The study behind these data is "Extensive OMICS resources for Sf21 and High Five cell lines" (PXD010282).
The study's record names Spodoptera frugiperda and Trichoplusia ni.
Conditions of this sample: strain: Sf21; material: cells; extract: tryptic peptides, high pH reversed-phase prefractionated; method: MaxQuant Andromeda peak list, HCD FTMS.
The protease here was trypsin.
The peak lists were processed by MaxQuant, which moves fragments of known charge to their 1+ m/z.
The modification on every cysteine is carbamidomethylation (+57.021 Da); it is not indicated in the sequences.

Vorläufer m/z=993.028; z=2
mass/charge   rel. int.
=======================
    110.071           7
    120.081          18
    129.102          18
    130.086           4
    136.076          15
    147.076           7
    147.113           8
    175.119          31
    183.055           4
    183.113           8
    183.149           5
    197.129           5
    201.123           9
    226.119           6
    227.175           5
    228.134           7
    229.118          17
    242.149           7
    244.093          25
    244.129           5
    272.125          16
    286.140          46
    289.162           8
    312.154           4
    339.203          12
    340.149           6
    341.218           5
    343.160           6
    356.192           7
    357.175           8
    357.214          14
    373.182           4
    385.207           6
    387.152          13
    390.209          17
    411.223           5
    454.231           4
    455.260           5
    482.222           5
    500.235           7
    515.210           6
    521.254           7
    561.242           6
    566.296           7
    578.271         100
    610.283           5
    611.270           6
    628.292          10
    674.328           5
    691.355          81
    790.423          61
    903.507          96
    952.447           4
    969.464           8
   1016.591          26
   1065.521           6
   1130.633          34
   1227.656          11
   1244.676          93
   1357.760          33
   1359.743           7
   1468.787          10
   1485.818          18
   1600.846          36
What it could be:
* IDGVDQLNNILVIGMTNR (prob. 0.99)
Matched intensity: 85% | Bonds covered: 16 of 17 | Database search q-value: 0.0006 | Measured neutral mass: 1984.041 Da
Fragment ions:
* 175.119 = y1+
* 289.162 = y2+
* 390.209 = y3+
* 521.254 = y4+
* 578.271 = y5+
* 691.355 = y6+
* 790.423 = y7+
* 903.507 = y8+
* 1016.591 = y9+
* 1130.633 = y10+
* 1244.676 = y11+
* 1357.760 = y12+
* 1485.818 = y13+
* 1600.846 = y14+
* 229.118 = b2+
* 286.140 = b3+
* 385.207 = b4+
* 500.235 = b5+
* 628.292 = b6+
* 969.464 = b9+
* 373.182 = y3-NH3+
* 561.242 = y5-NH3+
* 674.328 = y6-NH3+
* 1227.656 = y11-NH3+
* 1468.787 = y13-NH3+
* 482.222 = b5-H2O+
* 610.283 = b6-H2O+
* 611.270 = b6-NH3+
* 1065.521 = b10-NH3+
* 201.123 = a2+
* 357.214 = a4+
* 227.175 = int. IL
* 228.134 = int. LN
* 242.149 = int. QL
* 244.093 = int. DQ
* 272.125 = int. DGV
* 341.218 = int. NIL
* 343.160 = int. VDQ
* 356.192 = int. QLN
* 357.175 = int. DQL
* 387.152 = int. DGVD
* 455.260 = int. LNNI